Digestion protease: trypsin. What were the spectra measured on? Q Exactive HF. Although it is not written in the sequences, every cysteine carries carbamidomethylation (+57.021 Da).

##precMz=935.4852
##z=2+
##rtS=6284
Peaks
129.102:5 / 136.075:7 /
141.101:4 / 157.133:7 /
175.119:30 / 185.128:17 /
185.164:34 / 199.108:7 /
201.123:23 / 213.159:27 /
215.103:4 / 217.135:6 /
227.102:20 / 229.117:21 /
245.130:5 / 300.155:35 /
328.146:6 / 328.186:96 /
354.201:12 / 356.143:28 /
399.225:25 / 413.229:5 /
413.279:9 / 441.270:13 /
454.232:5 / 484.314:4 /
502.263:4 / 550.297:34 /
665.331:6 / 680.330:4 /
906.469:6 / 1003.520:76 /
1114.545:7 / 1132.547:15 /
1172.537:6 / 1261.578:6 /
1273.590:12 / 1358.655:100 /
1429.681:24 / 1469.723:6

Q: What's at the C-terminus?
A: R, that is, arginine.

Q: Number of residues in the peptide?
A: Length: 17 residues.

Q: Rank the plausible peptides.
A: LVDIAPEEPGAIDFIDR
Est. probability: 99%
Runners-up: none

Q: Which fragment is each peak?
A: IA-CO internal (157.133) | y1 (175.119) | IA internal (185.128) | a2 (185.164) | PE-CO internal (199.108) | DI-CO internal (201.123) | b2 (213.159) | VD internal (215.103) | PE internal (227.102) | DI internal (229.117) | DIA internal (300.155) | b3 (328.186) | PEE internal (356.143) | VDIA internal (399.225) | a4 (413.279) | b4 (441.270) | PGAID internal (454.232) | y9++ (502.263) | y4 (550.297) | y5 (665.331) | y8 (906.469) | y9 (1003.520) | y10-H2O (1114.545) | y12 (1358.655) | y13 (1429.681)